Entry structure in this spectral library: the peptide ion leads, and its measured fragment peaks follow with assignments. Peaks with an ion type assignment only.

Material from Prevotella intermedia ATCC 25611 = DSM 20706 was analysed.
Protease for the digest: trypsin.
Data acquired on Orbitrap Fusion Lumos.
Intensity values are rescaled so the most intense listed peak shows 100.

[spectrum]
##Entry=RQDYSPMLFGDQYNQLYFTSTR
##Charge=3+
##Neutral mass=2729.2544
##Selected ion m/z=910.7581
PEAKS
120.080[35] [F immonium]
136.075[16] [Y immonium]
175.119[8] [y1+]
229.101[6] [int. PM]
243.108[6] [int. NQ]
244.093[8] [int. QD]
301.113[7] [int. GDQ]
320.124[13] [int. FGD]
342.184[6] [int. PML]
363.198[25] [y3+]
374.174[8] [b6++]
400.194[14] [b3+]
448.183[7] [int. FGDQ]
464.246[39] [y4+]
563.259[12] [b4+]
611.315[61] [y5+]
632.278[15] [b5-H2O+]
650.289[44] [b5+]
774.378[100] [y6+]
850.387[19] [a7+]
878.383[85] [b7+]
887.461[47] [y7+]
963.470[38] [a8+]
991.466[80] [b8+]
1015.520[33] [y8+]
1110.537[23] [a9+]
1129.563[66] [y9+]
1138.533[36] [b9+]
1195.549[13] [b10+]
1275.606[7] [y10-NH3+]
1292.625[37] [y10+]
1310.581[37] [b11+]
1403.653[7] [y11-NH3+]
1420.685[11] [y11+]
1438.641[19] [b12+]
1575.704[7] [y13-NH3+]
1592.733[25] [y13+]
1739.798[13] [y14+]
Conf.: 99%